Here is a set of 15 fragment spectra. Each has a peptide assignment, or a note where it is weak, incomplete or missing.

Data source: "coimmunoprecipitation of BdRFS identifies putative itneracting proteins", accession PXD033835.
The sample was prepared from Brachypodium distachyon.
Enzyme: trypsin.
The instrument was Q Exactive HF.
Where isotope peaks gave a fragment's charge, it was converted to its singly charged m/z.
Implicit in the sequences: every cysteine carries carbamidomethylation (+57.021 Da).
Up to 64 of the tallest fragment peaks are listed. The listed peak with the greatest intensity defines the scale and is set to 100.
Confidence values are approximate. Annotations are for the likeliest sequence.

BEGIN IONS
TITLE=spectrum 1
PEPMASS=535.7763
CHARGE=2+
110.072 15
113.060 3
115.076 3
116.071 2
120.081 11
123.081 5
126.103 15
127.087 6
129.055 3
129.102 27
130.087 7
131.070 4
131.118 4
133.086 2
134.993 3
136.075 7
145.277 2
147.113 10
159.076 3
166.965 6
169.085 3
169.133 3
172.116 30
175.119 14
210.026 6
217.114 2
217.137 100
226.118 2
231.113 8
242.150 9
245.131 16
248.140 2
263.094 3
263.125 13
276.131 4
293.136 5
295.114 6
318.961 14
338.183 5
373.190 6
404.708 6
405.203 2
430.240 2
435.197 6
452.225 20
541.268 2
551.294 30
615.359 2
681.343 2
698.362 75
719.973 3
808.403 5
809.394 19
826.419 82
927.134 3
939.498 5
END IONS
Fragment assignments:
175.12 → y1
338.18 → y2
452.23 → y3
551.29 → y4
698.36 → y5
826.42 → y6
939.50 → y7
245.13 → b2
373.19 → b3
435.20 → y3-NH3
809.39 → y6-NH3
405.20 → y6-NH3²⁺
217.14 → a2
242.15 → internal-LQ
120.08 → imm F
136.08 → imm Y
Candidate: MLQFVNYR
ID confidence: very strong, 99%
Also possible: none close

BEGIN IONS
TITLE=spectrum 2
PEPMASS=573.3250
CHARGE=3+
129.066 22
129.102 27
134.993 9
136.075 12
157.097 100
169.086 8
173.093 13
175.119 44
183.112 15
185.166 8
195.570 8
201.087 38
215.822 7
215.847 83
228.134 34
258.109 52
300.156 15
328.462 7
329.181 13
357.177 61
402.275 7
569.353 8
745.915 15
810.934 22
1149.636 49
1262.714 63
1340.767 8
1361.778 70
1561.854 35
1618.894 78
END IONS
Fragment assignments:
175.12 → y1
1149.64 → y10
1262.71 → y11
1361.78 → y12
745.92 → y13²⁺
1561.85 → y14
1618.89 → y15
157.10 → b2
228.13 → b3
357.18 → b4
569.35 → y5-NH3
129.10 → a2
329.18 → a4
129.07 → internal-GA
173.09 → internal-AE-CO
201.09 → internal-AE
258.11 → internal-GAE
300.16 → internal-AEV
136.08 → imm Y
Candidate: VGAEVIAEYTVAALRR
ID confidence: strong, 90%
Also possible: none close

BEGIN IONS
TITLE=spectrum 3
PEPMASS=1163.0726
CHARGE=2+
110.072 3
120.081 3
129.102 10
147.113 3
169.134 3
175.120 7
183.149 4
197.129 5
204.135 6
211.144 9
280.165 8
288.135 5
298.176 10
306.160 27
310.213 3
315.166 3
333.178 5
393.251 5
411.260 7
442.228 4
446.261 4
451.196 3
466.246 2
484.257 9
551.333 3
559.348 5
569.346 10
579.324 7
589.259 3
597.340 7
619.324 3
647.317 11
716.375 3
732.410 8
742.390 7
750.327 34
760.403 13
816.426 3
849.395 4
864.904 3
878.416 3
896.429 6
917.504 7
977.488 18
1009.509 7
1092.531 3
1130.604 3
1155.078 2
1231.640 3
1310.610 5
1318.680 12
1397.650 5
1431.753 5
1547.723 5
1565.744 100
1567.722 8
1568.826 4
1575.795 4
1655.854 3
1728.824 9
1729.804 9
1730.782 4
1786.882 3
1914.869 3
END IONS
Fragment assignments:
175.12 → y1
306.16 → y2
750.33 → y6
849.40 → y7
977.49 → y8
1310.61 → y11
1397.65 → y12
1565.74 → y14
1728.82 → y15
864.90 → y15²⁺
1914.87 → y16
211.14 → b2
310.21 → b3
411.26 → b4
597.34 → b5
760.40 → b6
1547.72 → y14-H2O
393.25 → b4-H2O
579.32 → b5-H2O
742.39 → b6-H2O
1655.85 → b15-NH3
1786.88 → b16-NH3
183.15 → a2
569.35 → a5
732.41 → a6
169.13 → internal-PV-CO
197.13 → internal-PV
280.17 → internal-PVT-H2O
288.14 → internal-TW
298.18 → internal-PVT
315.17 → internal-ADK
451.20 → internal-TWY
484.26 → internal-PVTW
589.26 → internal-PASFAD
647.32 → internal-PVTWY
120.08 → imm F
Candidate: LPVTWYPASFADKVPMTDMR
ID confidence: very strong, 99%
Also possible: none close

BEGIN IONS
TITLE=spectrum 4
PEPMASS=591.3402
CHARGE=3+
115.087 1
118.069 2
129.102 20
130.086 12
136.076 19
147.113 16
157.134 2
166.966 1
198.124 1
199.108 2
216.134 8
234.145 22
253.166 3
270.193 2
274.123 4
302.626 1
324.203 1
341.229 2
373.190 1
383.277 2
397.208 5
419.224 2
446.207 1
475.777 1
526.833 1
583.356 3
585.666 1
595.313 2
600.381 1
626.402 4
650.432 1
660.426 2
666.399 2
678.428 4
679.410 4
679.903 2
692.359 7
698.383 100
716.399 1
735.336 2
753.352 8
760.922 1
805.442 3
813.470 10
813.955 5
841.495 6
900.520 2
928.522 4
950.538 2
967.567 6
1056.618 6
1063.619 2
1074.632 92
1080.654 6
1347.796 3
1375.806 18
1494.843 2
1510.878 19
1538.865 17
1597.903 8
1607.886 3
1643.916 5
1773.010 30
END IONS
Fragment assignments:
147.11 → y1
234.15 → y2
397.21 → y3
199.11 → y3²⁺
595.31 → y5
692.36 → y6
805.44 → y7
1074.63 → y9
716.40 → y12²⁺
341.23 → b3
583.36 → b5
698.38 → b6
967.57 → b8
1080.65 → b9
1375.81 → b12
1538.87 → b13
129.10 → y1-H2O
130.09 → y1-NH3
216.13 → y2-H2O
1056.62 → y9-H2O
324.20 → b3-NH3
950.54 → b8-NH3
475.78 → b8-NH3²⁺
1063.62 → b9-NH3
1607.89 → b14-H2O
157.13 → a2
1510.88 → a13
585.67 → precursor-NH3³⁺
270.19 → internal-LR
383.28 → internal-LRL
136.08 → imm Y
Candidate: ALRLEDLRIPPTYSK
ID confidence: very strong, 99%
Also possible: none close

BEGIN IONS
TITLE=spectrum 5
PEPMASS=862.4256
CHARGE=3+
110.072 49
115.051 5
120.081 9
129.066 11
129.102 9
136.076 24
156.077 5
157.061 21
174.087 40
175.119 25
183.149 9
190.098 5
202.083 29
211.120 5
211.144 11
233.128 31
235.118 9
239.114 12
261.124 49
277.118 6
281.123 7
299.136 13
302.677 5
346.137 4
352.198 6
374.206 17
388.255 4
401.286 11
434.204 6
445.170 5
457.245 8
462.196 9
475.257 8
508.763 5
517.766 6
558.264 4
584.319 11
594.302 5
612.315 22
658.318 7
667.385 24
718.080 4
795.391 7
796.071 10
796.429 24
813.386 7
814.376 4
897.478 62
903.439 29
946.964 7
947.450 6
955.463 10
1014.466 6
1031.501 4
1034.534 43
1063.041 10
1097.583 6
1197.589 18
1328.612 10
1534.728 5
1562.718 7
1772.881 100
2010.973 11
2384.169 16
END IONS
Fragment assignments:
175.12 → y1
401.29 → y3
667.39 → y5
796.43 → y6
897.48 → y7
1034.53 → y8
517.77 → y8²⁺
1197.59 → y9
1562.72 → y12
1772.88 → y14
955.46 → y15²⁺
2010.97 → y16
2384.17 → y19
202.08 → b2
299.14 → b3
462.20 → b4
813.39 → b7
508.76 → y8-H2O²⁺
946.96 → y15-NH3²⁺
281.12 → b3-H2O
445.17 → b4-NH3
558.26 → b5-NH3
658.32 → b6-H2O
795.39 → b7-H2O
1534.73 → b13-NH3
174.09 → a2
434.20 → a4
183.15 → internal-PI-CO
211.14 → internal-PI
233.13 → internal-PY-CO
235.12 → internal-HP
239.11 → internal-TH
261.12 → internal-PY
352.20 → internal-LTH
374.21 → internal-PYL
612.32 → internal-PYLTH
110.07 → imm H
120.08 → imm F
136.08 → imm Y
Candidate: NSPYLTHPIFSMYHTEHELLR
ID confidence: very strong, 99%
Also possible: none close

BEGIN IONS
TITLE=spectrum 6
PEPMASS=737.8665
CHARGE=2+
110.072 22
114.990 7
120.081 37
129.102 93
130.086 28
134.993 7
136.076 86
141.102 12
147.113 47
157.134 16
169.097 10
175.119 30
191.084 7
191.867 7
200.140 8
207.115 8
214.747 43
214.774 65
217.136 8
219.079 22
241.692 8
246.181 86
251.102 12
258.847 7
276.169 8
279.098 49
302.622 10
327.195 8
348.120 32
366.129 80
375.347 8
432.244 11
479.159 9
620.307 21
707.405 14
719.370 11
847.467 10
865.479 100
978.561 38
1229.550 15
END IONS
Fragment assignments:
147.11 → y1
246.18 → y2
432.24 → y4
707.41 → y6
865.48 → y8
978.56 → y9
279.10 → b2
366.13 → b3
1229.55 → b11
129.10 → y1-H2O
130.09 → y1-NH3
847.47 → y8-H2O
348.12 → b3-H2O
479.16 → b4-H2O
251.10 → a2
191.08 → internal-SM-CO
200.14 → internal-KA
219.08 → internal-SM
276.17 → internal-FK
120.08 → imm F
136.08 → imm Y
Candidate: YDSMLGTFKADVK
ID confidence: very strong, 99%
Also possible: none close

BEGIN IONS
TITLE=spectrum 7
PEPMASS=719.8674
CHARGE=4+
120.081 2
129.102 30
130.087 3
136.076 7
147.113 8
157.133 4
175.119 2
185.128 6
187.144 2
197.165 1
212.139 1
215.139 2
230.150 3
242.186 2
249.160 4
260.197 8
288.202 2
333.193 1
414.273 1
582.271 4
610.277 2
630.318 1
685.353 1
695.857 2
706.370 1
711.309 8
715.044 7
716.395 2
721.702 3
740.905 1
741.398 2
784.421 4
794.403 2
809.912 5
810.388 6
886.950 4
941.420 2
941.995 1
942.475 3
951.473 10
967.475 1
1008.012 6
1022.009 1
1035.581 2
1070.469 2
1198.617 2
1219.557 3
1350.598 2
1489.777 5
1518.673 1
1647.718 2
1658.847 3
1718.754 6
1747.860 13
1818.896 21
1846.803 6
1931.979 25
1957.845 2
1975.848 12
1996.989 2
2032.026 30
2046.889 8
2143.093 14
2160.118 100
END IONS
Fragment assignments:
147.11 → y1
685.35 → y5
784.42 → y6
249.16 → b4²⁺
741.40 → b6
129.10 → y1-H2O
130.09 → y1-NH3
967.48 → y16-NH3²⁺
120.08 → imm F
136.08 → imm Y
Candidate: LRLNEDGKPYVTDNSNYIVDLYFK
ID confidence: weak, 60%
Also possible: none close

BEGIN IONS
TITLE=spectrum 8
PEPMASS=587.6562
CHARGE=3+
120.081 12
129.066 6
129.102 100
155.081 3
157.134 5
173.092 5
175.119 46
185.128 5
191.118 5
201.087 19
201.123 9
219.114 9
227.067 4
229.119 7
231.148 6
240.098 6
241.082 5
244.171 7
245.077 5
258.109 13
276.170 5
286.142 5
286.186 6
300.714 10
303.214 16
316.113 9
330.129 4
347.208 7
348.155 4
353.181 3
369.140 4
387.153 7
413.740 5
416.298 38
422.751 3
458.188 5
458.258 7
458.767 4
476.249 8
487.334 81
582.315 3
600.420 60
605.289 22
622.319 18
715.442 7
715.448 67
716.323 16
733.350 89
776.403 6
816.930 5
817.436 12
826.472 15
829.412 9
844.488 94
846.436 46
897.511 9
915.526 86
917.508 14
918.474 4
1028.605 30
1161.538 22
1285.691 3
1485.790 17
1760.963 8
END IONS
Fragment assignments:
175.12 → y1
303.21 → y2
416.30 → y3
487.33 → y4
244.17 → y4²⁺
600.42 → y5
300.71 → y5²⁺
715.45 → y6
844.49 → y7
422.75 → y7²⁺
915.53 → y8
1028.61 → y9
1485.79 → y13
816.93 → y14²⁺
276.17 → b2
347.21 → b3
476.25 → b4
605.29 → b5
733.35 → b6
846.44 → b7
1161.54 → b10
286.19 → y2-NH3
826.47 → y7-H2O
413.74 → y7-H2O²⁺
897.51 → y8-H2O
716.32 → b6-NH3
829.41 → b7-NH3
1760.96 → precursor
157.13 → internal-LA-CO
173.09 → internal-AE-CO
185.13 → internal-LA
191.12 → internal-FA-CO
201.09 → internal-AE
201.12 → internal-DL-CO
219.11 → internal-FA
227.07 → internal-ED-H2O
229.12 → internal-DL
240.10 → internal-EQ-H2O
245.08 → internal-ED
258.11 → internal-EQ
316.11 → internal-AED
330.13 → internal-AEE
348.16 → internal-FAE
369.14 → internal-EEQ-H2O
387.15 → internal-EEQ
458.19 → internal-AEEQ
120.08 → imm F
Candidate: KFAEEQLAEDLALKR
ID confidence: very strong, 99%
Also possible: none close

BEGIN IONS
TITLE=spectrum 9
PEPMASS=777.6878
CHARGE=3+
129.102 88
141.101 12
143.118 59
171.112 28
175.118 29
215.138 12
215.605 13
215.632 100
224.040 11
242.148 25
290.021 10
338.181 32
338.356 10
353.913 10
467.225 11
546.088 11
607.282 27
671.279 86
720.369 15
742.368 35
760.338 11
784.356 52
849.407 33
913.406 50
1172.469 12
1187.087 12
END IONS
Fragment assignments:
175.12 → y1
338.18 → y2
467.23 → y3
671.28 → y5
784.36 → y6
913.41 → y7
171.11 → b2
242.15 → b3
742.37 → b8
607.28 → y5-CH4SO
720.37 → y6-CH4SO
849.41 → y7-CH4SO
143.12 → a2
215.14 → internal-TL
Candidate: GLAKDGAEM[Oxidation]EEGTLEIGM[Oxidation]EYR
ID confidence: strong, 90%
Also possible: none close

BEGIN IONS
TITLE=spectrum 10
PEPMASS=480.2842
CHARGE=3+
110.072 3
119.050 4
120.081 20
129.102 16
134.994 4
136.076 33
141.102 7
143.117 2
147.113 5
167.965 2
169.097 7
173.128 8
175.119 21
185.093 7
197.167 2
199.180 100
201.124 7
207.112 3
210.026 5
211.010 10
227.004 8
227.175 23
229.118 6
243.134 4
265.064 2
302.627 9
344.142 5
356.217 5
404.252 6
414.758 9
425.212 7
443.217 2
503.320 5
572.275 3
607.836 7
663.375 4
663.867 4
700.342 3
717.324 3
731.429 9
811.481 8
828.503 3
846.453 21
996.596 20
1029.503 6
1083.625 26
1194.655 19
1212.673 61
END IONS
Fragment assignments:
175.12 → y1
828.50 → y7
414.76 → y7²⁺
996.60 → y9
1083.63 → y10
1212.67 → y11
663.38 → y12²⁺
227.18 → b2
356.22 → b3
811.48 → y7-NH3
1194.66 → y11-H2O
199.18 → a2
141.10 → internal-PA-CO
169.10 → internal-PA
173.13 → internal-SI-CO
185.09 → internal-SP
201.12 → internal-SI
243.13 → internal-IE
Candidate: LIESPAPSIISRR
ID confidence: very strong, 99%
Also possible: none close

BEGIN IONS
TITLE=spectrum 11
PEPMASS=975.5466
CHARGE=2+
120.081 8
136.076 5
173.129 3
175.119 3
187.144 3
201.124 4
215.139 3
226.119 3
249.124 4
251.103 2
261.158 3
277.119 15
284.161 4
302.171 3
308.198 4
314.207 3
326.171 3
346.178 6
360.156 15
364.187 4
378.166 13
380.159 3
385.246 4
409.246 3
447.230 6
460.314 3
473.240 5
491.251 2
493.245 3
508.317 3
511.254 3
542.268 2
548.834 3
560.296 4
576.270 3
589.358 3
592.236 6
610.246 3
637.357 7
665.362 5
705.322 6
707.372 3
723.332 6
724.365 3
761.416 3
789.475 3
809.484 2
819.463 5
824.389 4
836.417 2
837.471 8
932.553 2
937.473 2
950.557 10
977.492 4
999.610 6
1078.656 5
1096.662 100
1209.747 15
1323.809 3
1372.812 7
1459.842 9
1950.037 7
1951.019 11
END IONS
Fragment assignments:
460.31 → y4
589.36 → y5
789.48 → y7
999.61 → y9
1096.66 → y10
548.83 → y10²⁺
1209.75 → y11
1372.81 → y12
1459.84 → y13
277.12 → b2
378.17 → b3
491.25 → b4
1078.66 → y10-H2O
360.16 → b3-H2O
473.24 → b4-H2O
723.33 → b6-H2O
836.42 → b7-H2O
249.12 → a2
173.13 → internal-LS-CO
187.14 → internal-TL-CO
201.12 → internal-LS
215.14 → internal-TL
251.10 → internal-SY
284.16 → internal-TLS-H2O
302.17 → internal-TLS
308.20 → internal-LPP
314.21 → internal-LTV
346.18 → internal-LSY-H2O
364.19 → internal-LSY
409.25 → internal-PPLT
508.32 → internal-PPLTV
637.36 → internal-PPLTVE
120.08 → imm F
136.08 → imm Y
Candidate: FETLSYLPPLTVESLLK
ID confidence: very strong, 99%
Also possible: none close

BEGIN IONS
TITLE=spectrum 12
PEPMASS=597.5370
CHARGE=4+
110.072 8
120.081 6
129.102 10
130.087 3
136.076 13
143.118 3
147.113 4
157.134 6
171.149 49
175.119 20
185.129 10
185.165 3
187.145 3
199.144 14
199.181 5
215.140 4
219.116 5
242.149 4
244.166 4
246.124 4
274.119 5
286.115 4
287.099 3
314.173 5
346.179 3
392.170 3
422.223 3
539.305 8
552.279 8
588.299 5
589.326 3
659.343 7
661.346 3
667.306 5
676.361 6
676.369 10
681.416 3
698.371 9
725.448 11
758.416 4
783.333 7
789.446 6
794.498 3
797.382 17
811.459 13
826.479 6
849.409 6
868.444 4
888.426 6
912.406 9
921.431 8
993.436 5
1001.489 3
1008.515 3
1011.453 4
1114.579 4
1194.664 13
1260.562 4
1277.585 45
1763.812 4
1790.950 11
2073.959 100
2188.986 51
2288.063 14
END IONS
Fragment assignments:
175.12 → y1
552.28 → y4
667.31 → y5
993.44 → y8
1277.59 → y10
2073.96 → y17
2188.99 → y18
2288.06 → y19
199.14 → b2
314.17 → b3
1260.56 → y10-NH3
171.15 → a2
120.08 → imm F
Candidate: VVDPVDVDRDQRPNDDFTER
ID confidence: strong, 90%
Also possible: none close

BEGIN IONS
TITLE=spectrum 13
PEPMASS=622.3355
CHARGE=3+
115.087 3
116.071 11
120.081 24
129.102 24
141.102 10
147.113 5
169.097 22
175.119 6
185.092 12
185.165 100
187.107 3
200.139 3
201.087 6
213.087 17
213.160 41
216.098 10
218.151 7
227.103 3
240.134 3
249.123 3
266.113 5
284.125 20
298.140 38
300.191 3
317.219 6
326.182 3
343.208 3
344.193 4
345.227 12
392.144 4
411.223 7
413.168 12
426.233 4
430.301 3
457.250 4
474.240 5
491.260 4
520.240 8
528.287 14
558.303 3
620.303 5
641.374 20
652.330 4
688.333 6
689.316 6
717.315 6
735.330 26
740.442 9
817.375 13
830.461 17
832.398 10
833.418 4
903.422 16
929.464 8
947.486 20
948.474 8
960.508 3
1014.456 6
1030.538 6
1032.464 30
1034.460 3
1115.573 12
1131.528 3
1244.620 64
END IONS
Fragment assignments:
175.12 → y1
343.21 → y3
457.25 → y4
528.29 → y5
641.37 → y6
740.44 → y7
200.14 → b2
426.23 → b4
652.33 → b6
326.18 → y3-NH3
120.08 → imm F
Candidate: KAPEPEPTFQVLANPAR
ID confidence: strong, 90%
Also possible: none close

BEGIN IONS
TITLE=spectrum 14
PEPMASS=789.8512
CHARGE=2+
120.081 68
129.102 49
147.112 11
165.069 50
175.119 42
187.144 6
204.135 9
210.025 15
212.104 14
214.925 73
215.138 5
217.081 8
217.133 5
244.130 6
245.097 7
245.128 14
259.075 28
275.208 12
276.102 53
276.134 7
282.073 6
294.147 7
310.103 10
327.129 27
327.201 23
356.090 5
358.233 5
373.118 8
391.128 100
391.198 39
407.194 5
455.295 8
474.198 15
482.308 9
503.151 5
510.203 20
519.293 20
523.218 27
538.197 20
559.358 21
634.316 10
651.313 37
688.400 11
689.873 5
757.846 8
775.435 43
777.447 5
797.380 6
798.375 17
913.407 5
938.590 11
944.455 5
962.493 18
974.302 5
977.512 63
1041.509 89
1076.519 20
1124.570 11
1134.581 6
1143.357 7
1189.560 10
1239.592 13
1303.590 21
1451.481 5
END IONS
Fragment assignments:
147.11 → y1
294.15 → y2
391.20 → y3
519.29 → y4
634.32 → y5
797.38 → y6
944.46 → y7
1041.51 → y8
1303.59 → y10
276.10 → b2
391.13 → b3
538.20 → b4
129.10 → y1-H2O
327.20 → y3-CH4SO
455.30 → y4-CH4SO
977.51 → y8-CH4SO
1124.57 → y9-CH4SO
1239.59 → y10-CH4SO
212.10 → b2-CH4SO
259.08 → b2-NH3
327.13 → b3-CH4SO
373.12 → b3-H2O
474.20 → b4-CH4SO
510.20 → a4
757.85 → precursor-CH4SO²⁺
407.19 → internal-YDK
523.22 → internal-PFYD
651.31 → internal-PFYDK
120.08 → imm F
Candidate: M[Oxidation]QDFPFYDKPM[Oxidation]K
ID confidence: very strong, 99%
Also possible: none close

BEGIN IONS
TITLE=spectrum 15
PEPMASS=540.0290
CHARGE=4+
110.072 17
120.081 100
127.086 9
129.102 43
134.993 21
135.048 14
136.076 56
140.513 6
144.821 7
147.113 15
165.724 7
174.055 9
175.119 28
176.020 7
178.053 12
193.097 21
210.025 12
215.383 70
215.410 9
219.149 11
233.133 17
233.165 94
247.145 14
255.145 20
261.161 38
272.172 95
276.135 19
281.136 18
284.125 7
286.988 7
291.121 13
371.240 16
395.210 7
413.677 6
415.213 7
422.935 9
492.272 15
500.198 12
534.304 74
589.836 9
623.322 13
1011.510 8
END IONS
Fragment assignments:
175.12 → y1
272.17 → y2
371.24 → y3
534.30 → y4
623.32 → y11²⁺
1011.51 → b8
255.15 → y2-NH3
284.13 → internal-PDA
500.20 → internal-PDATD
110.07 → imm H
120.08 → imm F
136.08 → imm Y
Candidate: KMFPDRHVPDATDIYVPR
ID confidence: strong, 90%
Also possible: none close